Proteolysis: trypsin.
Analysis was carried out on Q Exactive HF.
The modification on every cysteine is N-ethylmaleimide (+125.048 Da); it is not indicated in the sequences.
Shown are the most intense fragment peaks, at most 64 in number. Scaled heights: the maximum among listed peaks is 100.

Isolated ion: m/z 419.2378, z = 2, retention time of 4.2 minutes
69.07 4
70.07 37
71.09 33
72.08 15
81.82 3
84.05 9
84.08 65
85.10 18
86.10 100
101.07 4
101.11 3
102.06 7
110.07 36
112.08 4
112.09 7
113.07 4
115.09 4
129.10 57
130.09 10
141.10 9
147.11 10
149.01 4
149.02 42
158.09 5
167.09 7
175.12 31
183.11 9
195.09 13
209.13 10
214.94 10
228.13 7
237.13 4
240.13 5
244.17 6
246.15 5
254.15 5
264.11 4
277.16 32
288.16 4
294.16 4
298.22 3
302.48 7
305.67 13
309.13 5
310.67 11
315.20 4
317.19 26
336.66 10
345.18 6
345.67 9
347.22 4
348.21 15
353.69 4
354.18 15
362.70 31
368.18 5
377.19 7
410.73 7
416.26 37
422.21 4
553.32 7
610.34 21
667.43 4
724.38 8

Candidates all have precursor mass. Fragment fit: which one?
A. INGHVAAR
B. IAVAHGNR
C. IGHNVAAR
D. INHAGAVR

A

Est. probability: 99%
Assigned peaks: 175.12 -> y_1 | 246.15 -> y_2 | 317.19 -> y_3 | 416.26 -> y_4 | 553.32 -> y_5 | 277.16 -> y_5 2+ | 610.34 -> y_6 | 305.67 -> y_6 2+ | 724.38 -> y_7 | 362.70 -> y_7 2+ | 228.13 -> b_2 | 422.21 -> b_4 | 158.09 -> y_1-NH3 | 354.18 -> y_7-NH3 2+ | 288.16 -> b_6-NH3 2+ | 410.73 -> prec-NH3 2+ | 167.09 -> internal GH-CO | 195.09 -> internal GH | 237.13 -> internal HV | 294.16 -> internal GHV | 309.13 -> internal NGH | 72.08 -> immonium V | 86.10 -> immonium L/I | 110.07 -> immonium H | 112.09 -> immonium R-NH3